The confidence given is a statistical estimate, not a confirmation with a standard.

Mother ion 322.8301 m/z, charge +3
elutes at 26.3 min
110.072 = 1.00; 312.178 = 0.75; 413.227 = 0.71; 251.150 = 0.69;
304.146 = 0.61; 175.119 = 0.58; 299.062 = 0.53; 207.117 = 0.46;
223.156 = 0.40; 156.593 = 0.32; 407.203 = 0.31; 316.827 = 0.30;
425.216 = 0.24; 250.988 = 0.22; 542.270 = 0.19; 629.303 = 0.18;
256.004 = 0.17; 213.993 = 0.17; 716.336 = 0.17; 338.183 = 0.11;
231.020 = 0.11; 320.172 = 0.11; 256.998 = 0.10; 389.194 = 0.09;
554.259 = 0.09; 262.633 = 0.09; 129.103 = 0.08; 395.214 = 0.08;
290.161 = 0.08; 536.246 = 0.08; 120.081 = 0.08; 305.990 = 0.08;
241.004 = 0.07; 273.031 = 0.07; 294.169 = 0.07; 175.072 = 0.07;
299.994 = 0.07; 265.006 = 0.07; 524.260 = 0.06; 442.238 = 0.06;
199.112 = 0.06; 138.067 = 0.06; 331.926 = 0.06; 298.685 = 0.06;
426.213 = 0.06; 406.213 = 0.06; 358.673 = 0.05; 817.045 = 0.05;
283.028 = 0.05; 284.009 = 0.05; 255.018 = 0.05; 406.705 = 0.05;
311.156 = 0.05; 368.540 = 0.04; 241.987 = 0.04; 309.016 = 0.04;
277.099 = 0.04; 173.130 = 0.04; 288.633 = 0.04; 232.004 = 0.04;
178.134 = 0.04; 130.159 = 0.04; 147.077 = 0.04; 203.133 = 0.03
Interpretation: HLSSETHR (very strong, 99%)
PTMs: none | Chemical formula: C39H63N15O14 | Monoisotopic mass: 965.4679 Da | Explained intensity: 66% | Backbone bonds with an ion: 6 of 7 | Precursor neutral mass: 965.468 Da | Residues the ladder does not order: H1-L2
Peak assignments: 110.07 is imm(H), 147.08 is internal SS-28, 156.59 is y2(2+), 175.07 is internal SS, 175.12 is y1, 207.12 is y3(2+), 223.16 is a2, 251.15 is b2, 262.63 is y4-18(2+), 294.17 is y2-18, 312.18 is y2, 316.83 is prec-18(3+), 320.17 is b3-18, 338.18 is b3, 358.67 is y6(2+), 395.21 is y3-18, 407.20 is b4-18, 413.23 is y3, 425.22 is b4, 524.26 is y4-18, 536.25 is b5-18, 542.27 is y4, 554.26 is b5, 629.30 is y5, 716.34 is y6

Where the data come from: The sample originates from Homo sapiens. Fragmented using HCD.